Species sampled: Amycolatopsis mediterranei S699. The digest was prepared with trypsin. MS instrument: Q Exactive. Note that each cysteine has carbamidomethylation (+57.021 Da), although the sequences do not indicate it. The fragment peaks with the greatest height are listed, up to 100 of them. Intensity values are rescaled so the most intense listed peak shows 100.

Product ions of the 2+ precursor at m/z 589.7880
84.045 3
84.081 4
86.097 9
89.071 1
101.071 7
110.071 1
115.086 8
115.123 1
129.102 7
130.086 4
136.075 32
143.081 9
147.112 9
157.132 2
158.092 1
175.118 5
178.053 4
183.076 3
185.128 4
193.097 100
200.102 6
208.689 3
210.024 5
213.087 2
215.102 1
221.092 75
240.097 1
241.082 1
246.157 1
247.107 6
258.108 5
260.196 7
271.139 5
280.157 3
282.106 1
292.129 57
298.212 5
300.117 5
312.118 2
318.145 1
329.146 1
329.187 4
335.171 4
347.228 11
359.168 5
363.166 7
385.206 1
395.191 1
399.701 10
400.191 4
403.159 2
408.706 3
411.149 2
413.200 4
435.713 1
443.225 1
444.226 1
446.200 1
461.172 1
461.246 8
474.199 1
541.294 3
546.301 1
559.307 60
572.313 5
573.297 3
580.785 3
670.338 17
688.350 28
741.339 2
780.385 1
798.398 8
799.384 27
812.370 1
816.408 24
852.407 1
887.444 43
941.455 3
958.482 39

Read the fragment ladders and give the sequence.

Neutral precursor mass: 1177.561 Da, from m/z 589.7880 at charge 2+.

The y ladder begins at 19.018 (water plus a proton) and is read from the C-terminus:
y1 147.112: +128.094 = K
y2 260.196: +113.084 = L/I
y3 347.228: +87.032 = S
y5 559.307: +212.079 = a mass that would fit D + P
y6 688.350: +129.043 = E
y7 816.408: +128.058 = Q
y8 887.444: +71.036 = A
y9 958.482: +71.038 = A
How far from the last y ion to MH+? 220.09 = a mass that would fit G + Y

Beginning at a proton (1.007), read the b ions from the N-terminus:
b2 221.092: +220.085 = a mass that would fit G + Y
b3 292.129: +71.037 = A
b4 363.166: +71.037 = A

Partial sequence: (220.085 Da)AAQE(212.079 Da)SLK. L = Leu or Ile.

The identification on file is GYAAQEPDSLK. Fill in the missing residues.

Gap 220.085 -> GY (220.085)
Gap 212.079 -> PD (212.080)
The peptide's calculated mass is 1177.562 Da.

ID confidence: 99%
Peak assignments: 193.097 (a2); 221.092 (b2); 559.307 (y5); 292.129 (b3); 887.444 (y8); 958.482 (y9); 136.075 (imm Y); 688.350 (y6); 799.384 (y7-NH3); 816.408 (y7); 670.338 (y6-H2O); 347.228 (y3); 399.701 (y7-H2O²⁺); 147.112 (y1); 86.097 (imm L/I); 143.081 (int. AA); 798.398 (y7-H2O); 115.086 (int. AA-CO); 129.102 (y1-H2O); 363.166 (b4); 101.071 (imm Q); 260.196 (y2); 200.102 (int. AQ); 300.117 (int. PDS); 258.108 (int. QE); 271.139 (int. AAQ); 400.191 (y7-NH3²⁺); 84.081 (imm K-NH3); 413.200 (int. PDSL); 335.171 (a4); 130.086 (y1-NH3); 541.294 (y5-H2O); 280.157 (y5²⁺); 408.706 (y7²⁺); 84.045 (imm E-H2O); 941.455 (y9-NH3); 580.785 (parent-H2O²⁺); 213.087 (int. PD); 282.106 (int. PDS-H2O); 444.226 (y8²⁺); 435.713 (y8-NH3²⁺); 329.146 (int. AQE); 240.097 (int. QE-H2O); 474.199 (b5-NH3)